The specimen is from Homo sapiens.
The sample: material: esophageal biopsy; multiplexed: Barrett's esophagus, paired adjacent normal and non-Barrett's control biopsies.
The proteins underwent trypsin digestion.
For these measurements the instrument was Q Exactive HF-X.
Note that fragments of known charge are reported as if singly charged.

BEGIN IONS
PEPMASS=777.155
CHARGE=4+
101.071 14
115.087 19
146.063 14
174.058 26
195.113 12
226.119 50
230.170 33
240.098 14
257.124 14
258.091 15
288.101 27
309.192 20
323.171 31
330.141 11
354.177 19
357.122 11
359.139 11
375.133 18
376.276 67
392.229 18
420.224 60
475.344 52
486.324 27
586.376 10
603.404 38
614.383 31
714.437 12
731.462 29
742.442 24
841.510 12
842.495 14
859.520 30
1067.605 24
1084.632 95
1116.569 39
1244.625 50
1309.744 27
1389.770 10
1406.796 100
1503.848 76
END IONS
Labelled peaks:
376.276  y1 +K[+229.1629]
475.344  y2 +V
603.404  y3 +Q
731.462  y4 +Q
859.520  y5 +Q
1084.632  y7 +PQ
1309.744  y9 +PQ
1406.796  y10 +P
1503.848  y11 +P
174.058  b1 +[+42.0106]-M
288.101  b2 +N
375.133  b3 +S
1116.569  b7
1244.625  b8 +Q
586.376  y3-NH3
714.437  y4-NH3
842.495  y5-NH3
1067.605  y7-NH3
1389.770  y10-NH3
357.122  b3-H2O
146.063  a1
195.113  PP internal
226.119  QP internal
257.124  QQ internal
258.091  PC[+57.0215] internal
323.171  PPQ internal
330.141  NSQ internal
354.177  QPQ internal
359.139  PC[+57.0215]T internal
420.224  PPPQ internal
486.324  QK[+229.1629] internal
614.383  QQK[+229.1629] internal
742.442  QQQK[+229.1629] internal
101.071  immonium Q
230.170  intact tag
Best hit: [+42.0106]-MNSQQQK[+229.1629]QPC[+57.0215]TPPPQPQQQQVK[+229.1629]
Certainty: firm
Mods: acetylation on the N-terminus, a TMT 6/10/11-plex tag on K7, carbamidomethylation on C10 and a TMT 6/10/11-plex tag on K22; Chemical formula: C126[13C]8H219N37[15N]2O41S2; Explained intensity: 93%; Bonds covered: 14 of 21